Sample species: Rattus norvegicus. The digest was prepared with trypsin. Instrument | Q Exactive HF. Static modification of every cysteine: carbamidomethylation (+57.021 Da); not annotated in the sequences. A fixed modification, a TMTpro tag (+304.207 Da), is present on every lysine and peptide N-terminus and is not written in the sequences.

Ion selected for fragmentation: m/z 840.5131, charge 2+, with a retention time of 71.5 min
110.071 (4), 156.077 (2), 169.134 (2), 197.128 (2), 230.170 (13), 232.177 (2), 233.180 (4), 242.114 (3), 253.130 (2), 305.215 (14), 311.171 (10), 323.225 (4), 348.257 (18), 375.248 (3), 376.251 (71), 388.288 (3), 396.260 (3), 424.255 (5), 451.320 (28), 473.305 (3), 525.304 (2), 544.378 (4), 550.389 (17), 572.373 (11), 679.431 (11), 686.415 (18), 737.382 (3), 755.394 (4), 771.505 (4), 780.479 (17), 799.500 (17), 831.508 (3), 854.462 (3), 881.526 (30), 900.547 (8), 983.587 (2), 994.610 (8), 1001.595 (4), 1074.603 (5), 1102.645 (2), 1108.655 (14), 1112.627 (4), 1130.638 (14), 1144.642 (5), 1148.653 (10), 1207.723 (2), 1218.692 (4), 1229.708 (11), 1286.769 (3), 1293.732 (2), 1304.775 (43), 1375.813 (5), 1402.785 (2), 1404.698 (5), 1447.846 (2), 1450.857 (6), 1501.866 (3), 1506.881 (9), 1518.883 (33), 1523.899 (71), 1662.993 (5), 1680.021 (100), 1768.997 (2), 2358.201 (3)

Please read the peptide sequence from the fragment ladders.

Precursor at m/z 840.5131 and 2+, hence neutral mass 1679.012 Da.

Beginning at water plus a proton (19.018), read the y ions from the C-terminus:
y1 451.320: +432.302 = K(+304.21)
y2 550.389: +99.069 = V
y3 679.431: +129.042 = E
y4 780.479: +101.048 = T
y5 881.526: +101.047 = T
y6 994.610: +113.084 = L/I
y7 1108.655: +114.045 = N
y8 1207.723: +99.068 = V
y9 1304.775: +97.052 = P
From the last y ion up to MH+: 375.24 = A with the terminal +304.21

In the b series, reading runs from the N-terminus and begins at a proton (1.007):
b1 376.251: +375.244 = A with the terminal +304.21
b2 473.305: +97.054 = P
b3 572.373: +99.068 = V
b4 686.415: +114.042 = N
b5 799.500: +113.085 = L/I
b6 900.547: +101.047 = T
b7 1001.595: +101.048 = T
b8 1130.638: +129.043 = E
b9 1229.708: +99.070 = V
From the last b ion up to MH+ less water: 432.30 = K(+304.21)

The sequence assigned to this spectrum is APVNITTEVK, and its computed mass is 1679.011 Da. The steps do not tell L from I, so the letters chosen there are not shown by the ladders.

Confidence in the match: firm
Marked peaks: 169.134 -> internal PV-28; 197.128 -> internal PV; 305.215 -> cleaved tag; 311.171 -> internal PVN; 348.257 -> a_1; 376.251 -> b_1; 424.255 -> internal PVNI; 451.320 -> y_1; 473.305 -> b_2; 525.304 -> internal PVNIT; 544.378 -> a_3; 550.389 -> y_2; 572.373 -> b_3; 679.431 -> y_3; 686.415 -> b_4; 771.505 -> a_5; 780.479 -> y_4; 799.500 -> b_5; 831.508 -> prec-18^2; 881.526 -> y_5; 900.547 -> b_6; 983.587 -> b_7-18; 994.610 -> y_6; 1001.595 -> b_7; 1102.645 -> a_8; 1108.655 -> y_7; 1112.627 -> b_8-18; 1130.638 -> b_8; 1207.723 -> y_8; 1229.708 -> b_9; 1286.769 -> y_9-18; 1304.775 -> y_9; 1680.021 -> prec